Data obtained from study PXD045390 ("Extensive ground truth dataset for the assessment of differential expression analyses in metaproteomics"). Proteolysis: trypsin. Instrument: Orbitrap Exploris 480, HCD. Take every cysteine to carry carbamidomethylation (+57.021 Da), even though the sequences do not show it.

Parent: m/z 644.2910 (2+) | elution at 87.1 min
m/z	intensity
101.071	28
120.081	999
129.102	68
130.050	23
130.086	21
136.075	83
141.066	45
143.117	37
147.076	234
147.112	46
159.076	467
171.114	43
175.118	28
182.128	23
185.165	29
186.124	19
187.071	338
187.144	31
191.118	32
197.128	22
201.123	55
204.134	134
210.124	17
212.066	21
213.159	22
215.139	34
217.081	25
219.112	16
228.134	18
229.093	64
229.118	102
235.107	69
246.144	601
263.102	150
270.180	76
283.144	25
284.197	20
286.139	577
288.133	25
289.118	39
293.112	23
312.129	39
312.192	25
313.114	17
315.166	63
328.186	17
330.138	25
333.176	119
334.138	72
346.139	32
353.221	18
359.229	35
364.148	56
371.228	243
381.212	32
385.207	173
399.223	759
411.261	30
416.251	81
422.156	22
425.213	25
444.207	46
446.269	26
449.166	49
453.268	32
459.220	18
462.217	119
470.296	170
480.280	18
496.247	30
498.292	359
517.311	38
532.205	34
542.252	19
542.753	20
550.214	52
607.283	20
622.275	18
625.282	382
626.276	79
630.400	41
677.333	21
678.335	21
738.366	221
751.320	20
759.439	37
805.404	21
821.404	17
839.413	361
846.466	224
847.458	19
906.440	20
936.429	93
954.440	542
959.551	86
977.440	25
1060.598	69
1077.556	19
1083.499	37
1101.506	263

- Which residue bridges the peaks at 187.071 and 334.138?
  A gap of 147.067 fits phenylalanine (F), residue mass 147.068.

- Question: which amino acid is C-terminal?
  It is lysine (K).

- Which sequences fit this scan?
  DAFDTLYEEGK, 99%

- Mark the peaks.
  imm F = 120.081 | y8+ = 954.440 | a2+ = 159.076 | y5+ = 625.282 | y7+ = 839.413 | b2+ = 187.071 | y9+ = 1101.506 | y6+ = 738.366 | internal FD = 263.102 | y2+ = 204.134 | y3+ = 333.176 | y4+ = 462.217 | y8-H2O+ = 936.429 | imm Y = 136.075 | b3+ = 334.138 | internal FD-CO = 235.107 | y1-H2O+ = 129.102 | y3-H2O+ = 315.166 | internal FDT = 364.148 | b5+ = 550.214 | b4+ = 449.166 | y4-H2O+ = 444.207 | y1+ = 147.112 | y9-H2O+ = 1083.499 | internal TL = 215.139 | b5-H2O+ = 532.205 | internal AF-CO = 191.118 | internal FDT-H2O = 346.139 | internal TL-CO = 187.144 | internal DT = 217.081 | internal YE = 293.112 | internal TL-H2O = 197.128 | internal YEE = 422.156 | y1-NH3+ = 130.086 | y9-H2O++ isotope = 542.753 | y2-H2O+ = 186.124 | y9-H2O++ = 542.252 | y7-H2O+ = 821.404 | internal AF = 219.112
Another precursor seems to contribute: NNTISELAASIR/2 at m/z 644.85, with y1+ = 175.118 | b2+ = 229.093 | b3+ = 330.138 | y4+ = 446.269 | y5+ = 517.311 | y7+ = 759.439 | y8+ = 846.466 | y9+ = 959.551 | y10+ = 1060.598